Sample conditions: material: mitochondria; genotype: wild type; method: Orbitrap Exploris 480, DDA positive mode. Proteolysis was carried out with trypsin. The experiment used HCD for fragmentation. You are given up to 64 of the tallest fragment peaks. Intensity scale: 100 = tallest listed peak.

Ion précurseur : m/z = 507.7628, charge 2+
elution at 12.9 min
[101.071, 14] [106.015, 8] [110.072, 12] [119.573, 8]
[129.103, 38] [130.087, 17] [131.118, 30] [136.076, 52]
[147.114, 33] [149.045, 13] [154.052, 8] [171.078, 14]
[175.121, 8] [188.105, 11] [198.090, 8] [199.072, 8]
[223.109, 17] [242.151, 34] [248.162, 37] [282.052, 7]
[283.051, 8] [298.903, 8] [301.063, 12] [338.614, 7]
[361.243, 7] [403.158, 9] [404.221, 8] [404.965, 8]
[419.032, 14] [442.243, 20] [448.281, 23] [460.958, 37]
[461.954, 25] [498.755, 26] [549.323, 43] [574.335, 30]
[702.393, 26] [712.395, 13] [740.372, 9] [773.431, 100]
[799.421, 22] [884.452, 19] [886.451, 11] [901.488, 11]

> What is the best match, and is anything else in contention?
QSSYTSITK
P(correct): 99%

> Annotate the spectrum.
* 136.076 = Y immonium
* 549.323 = y_5
* 129.103 = y_1-H2O
* 248.162 = y_2
* 147.114 = y_1
* 498.755 = precursor-H2O²⁺
* 448.281 = y_4
* 799.421 = y_7
* 130.087 = y_1-NH3
* 101.071 = a_1
* 712.395 = y_6
* 886.451 = y_8
* 188.105 = a_2
* 198.090 = b_2-H2O
* 199.072 = b_2-NH3
* 361.243 = y_3

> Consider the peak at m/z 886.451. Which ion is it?
m/z 886.451 is due to y_8, that is, the last 8 residues (SSYTSITK), charge 1+.